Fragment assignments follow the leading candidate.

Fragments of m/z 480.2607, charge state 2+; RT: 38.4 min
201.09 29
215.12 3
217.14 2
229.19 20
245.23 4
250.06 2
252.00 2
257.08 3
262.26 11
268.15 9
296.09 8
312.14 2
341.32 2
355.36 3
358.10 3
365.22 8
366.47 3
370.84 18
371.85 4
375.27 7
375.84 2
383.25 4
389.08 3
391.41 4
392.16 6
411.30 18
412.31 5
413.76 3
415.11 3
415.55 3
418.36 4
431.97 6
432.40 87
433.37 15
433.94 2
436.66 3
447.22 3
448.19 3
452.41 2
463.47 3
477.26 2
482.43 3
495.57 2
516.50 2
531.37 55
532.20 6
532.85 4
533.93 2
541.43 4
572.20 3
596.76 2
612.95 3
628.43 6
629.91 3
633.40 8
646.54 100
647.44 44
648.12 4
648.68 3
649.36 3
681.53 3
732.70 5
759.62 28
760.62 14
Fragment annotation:
* 646.54 = y6
* 432.40 = y4
* 531.37 = y5
* 647.44 = y6 isotope
* 201.09 = b2
* 759.62 = y7
* 411.30 = b4-H2O
* 433.37 = y4 isotope
* 760.62 = y7 isotope
* 262.26 = y2
* 296.09 = b3-H2O
* 375.27 = y3
* 628.43 = y6-H2O
* 532.20 = y5 isotope
* 412.31 = b4-H2O isotope
* 245.23 = y2-NH3
Likeliest peptide: EAIDVGLSR (confident, 99%)
Modifications: none
Calculated monoisotopic mass: 958.5084 Da
Share of listed intensity explained: 69%
Bond coverage: 6 of 8
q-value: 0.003
Neutral mass: 958.507 Da
Stretches of unproven order: E1-A2, S8-R9

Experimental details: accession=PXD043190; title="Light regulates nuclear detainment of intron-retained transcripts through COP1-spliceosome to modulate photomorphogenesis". The analysed material came from Arabidopsis thaliana. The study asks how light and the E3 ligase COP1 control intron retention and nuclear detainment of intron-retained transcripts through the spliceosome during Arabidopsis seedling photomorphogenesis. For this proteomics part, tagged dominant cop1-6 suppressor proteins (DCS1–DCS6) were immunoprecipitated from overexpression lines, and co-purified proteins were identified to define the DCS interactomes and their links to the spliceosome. Conditions of this sample: genotype: DCS4 overexpression (Flag tag); treatment: immunoprecipitation bait DCS4 (Flag tag). The proteins were cleaved with trypsin. Recorded with HCD fragmentation (instrument: Orbitrap Fusion). Expect fragment mass errors of up to 0.5 m/z.